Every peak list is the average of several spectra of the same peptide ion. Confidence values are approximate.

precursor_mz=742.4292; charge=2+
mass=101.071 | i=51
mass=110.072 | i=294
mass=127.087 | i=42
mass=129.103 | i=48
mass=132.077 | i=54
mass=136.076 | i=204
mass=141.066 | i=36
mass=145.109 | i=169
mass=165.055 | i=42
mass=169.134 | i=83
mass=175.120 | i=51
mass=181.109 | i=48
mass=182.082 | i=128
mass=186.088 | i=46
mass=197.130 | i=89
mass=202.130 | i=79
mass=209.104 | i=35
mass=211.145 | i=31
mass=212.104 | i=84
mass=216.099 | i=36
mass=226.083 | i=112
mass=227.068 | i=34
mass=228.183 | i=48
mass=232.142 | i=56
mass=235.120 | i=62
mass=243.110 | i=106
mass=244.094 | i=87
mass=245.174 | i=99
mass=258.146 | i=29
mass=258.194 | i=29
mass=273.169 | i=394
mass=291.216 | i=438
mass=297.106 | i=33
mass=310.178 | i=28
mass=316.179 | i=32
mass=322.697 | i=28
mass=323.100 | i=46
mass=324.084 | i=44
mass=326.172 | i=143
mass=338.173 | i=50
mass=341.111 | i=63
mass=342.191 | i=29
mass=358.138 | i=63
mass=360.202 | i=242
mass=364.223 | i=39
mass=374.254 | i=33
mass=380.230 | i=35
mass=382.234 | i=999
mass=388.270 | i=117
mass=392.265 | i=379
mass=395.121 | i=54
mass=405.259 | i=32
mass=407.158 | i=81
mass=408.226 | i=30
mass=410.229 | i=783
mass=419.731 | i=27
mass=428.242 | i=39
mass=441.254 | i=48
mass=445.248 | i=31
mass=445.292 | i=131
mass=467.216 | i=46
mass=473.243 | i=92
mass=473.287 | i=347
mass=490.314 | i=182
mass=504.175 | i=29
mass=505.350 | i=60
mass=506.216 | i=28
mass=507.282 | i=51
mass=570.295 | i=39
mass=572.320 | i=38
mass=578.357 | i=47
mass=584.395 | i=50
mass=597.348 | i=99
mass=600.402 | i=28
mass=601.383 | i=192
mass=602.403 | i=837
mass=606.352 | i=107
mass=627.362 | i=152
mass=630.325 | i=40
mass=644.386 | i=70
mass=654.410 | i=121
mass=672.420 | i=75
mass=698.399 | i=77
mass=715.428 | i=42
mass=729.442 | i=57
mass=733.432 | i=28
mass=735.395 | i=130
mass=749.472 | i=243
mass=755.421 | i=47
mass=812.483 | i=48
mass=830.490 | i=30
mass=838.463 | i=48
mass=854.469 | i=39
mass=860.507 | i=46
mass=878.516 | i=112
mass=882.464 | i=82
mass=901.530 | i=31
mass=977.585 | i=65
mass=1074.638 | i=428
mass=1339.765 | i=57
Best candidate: [iTRAQ4plex]-GAHPVEFPLTK[iTRAQ4plex] 99%
Modifications: an iTRAQ 4-plex tag on the N-terminus and an iTRAQ 4-plex tag on K11; Formula: C64[13C]6H110N16[15N]2O17; Calculated mass: 1482.8438 Da; Share of listed intensity explained: 59%; Bonds covered: 10 of 10; Residues whose order the peaks leave open: none
Fragment assignments: 110.072 (imm(H)), 145.109 (intact tag), 169.134 (int. PV-CO), 181.109 (int. AH-CO), 197.130 (int. PV), 202.130 (b1), 209.104 (int. AH), 211.145 (int. PL), 235.120 (int. HP), 245.174 (a2), 273.169 (b2), 291.216 (y1), 326.172 (int. PVE), 374.254 (y2-H2O), 382.234 (a3), 392.265 (y2), 410.229 (b3), 473.243 (int. PVEF), 505.350 (y3), 507.282 (b4), 570.295 (int. PVEFP), 578.357 (a5), 584.395 (y4-H2O), 602.403 (y4), 606.352 (b5), 733.432 (p-H2O^2), 735.395 (b6), 749.472 (y5), 854.469 (a7), 860.507 (y6-H2O), 878.516 (y6), 882.464 (b7), 977.585 (y7), 1074.638 (y8)

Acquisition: Biological source: Plasmodium falciparum. Precursor fragmentation: HCD.